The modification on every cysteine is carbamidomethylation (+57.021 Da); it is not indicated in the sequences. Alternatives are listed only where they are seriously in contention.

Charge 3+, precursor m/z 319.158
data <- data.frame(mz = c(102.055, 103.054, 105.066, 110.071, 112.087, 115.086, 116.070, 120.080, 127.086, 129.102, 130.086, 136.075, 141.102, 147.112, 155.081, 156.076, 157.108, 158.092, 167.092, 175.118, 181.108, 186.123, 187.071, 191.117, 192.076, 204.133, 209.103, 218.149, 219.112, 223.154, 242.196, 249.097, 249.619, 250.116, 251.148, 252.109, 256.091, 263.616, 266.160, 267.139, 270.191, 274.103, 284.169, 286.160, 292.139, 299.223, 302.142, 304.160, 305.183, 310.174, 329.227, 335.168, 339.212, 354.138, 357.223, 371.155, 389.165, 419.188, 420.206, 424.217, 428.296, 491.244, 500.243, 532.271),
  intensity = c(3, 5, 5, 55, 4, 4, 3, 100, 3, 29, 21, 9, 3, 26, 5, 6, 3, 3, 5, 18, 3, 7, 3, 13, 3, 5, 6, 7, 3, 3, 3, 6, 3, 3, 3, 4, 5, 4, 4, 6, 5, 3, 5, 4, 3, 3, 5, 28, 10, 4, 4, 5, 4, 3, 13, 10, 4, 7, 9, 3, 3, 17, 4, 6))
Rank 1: SQAHIDER (0.99)
Modified residues: none; Share of listed intensity explained: 23%; Cleavages seen: 5 of 7; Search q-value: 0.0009; Observed mass: 954.452 Da; Residues whose order the peaks leave open: S1-A3
Marked peaks: Imm-H = 110.071, y(2) = 304.160, y(1) = 175.118, y(3) = 419.188, y(4) = 532.271, y(5)++ = 335.168, Imm-R-NH3 = 112.087, y(1)-NH3 = 158.092, y(1)-H2O = 157.108, Imm-E = 102.055

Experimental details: The digestion used trypsin. For these measurements the instrument was Q Exactive and fragmentation was done by HCD.